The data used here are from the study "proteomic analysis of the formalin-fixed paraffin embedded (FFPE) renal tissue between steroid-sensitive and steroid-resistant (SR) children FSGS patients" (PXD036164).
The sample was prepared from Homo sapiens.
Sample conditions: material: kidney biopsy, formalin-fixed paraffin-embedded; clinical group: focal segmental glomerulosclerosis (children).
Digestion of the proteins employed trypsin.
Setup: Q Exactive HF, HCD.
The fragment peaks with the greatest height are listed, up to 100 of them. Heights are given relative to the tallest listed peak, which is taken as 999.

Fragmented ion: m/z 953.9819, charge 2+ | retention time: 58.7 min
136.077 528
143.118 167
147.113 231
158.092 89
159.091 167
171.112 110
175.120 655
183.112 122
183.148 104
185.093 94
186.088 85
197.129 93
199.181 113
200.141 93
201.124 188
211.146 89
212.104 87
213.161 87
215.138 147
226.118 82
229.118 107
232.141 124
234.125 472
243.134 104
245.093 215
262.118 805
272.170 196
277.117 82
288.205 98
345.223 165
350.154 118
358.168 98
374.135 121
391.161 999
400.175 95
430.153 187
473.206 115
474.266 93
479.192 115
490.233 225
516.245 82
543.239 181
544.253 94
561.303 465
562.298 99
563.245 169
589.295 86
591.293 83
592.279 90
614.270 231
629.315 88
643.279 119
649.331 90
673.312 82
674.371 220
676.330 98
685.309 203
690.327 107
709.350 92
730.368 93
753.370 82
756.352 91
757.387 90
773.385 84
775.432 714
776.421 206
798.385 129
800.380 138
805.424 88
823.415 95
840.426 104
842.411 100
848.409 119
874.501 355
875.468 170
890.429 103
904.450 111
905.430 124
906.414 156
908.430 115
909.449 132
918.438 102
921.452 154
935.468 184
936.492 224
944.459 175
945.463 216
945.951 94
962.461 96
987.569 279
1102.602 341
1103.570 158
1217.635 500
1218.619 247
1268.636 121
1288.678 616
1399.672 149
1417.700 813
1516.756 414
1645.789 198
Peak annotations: 175.120 -> y1+ +R; 232.141 -> y2+ +G; 345.223 -> y3+ +L; 474.266 -> y4+ +E; 561.303 -> y5+ +S; 674.371 -> y6+ +I; 775.432 -> y7+ +T; 874.501 -> y8+ +V; 987.569 -> y9+ +L; 1102.602 -> y10+ +D; 1217.635 -> y11+ +D; 1288.678 -> y12+ +A; 1417.700 -> y13+ +E; 709.350 -> y13++; 1516.756 -> y14+ +V; 823.415 -> y15++ +E; 262.118 -> b2+ +NF; 391.161 -> b3+ +E; 490.233 -> b4+ +V; 158.092 -> y1-NH3+; 245.093 -> b2-NH3+; 374.135 -> b3-NH3+; 473.206 -> b4-NH3+; 234.125 -> a2+; 945.463 -> p-NH3++; 143.118 -> internal LG-CO; 171.112 -> internal LG; 183.112 -> internal VT-H2O; 197.129 -> internal TI-H2O; 201.124 -> internal VT; 213.161 -> internal LV; 215.138 -> internal TI; 229.118 -> internal EV; 243.134 -> internal EL; 277.117 -> internal FE
Matches:
1) NFEVEADDLVTISELGR | very strong, 99%
Calculated mass: 1905.9320 Da; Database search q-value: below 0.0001; From protein: Dual specificity mitogen-activated protein kinase kinase 3 (MAP2K3, P46734); Location: 56-72; Measured neutral mass: 1905.949 Da; Order not fixed by the main ion series: N1-F2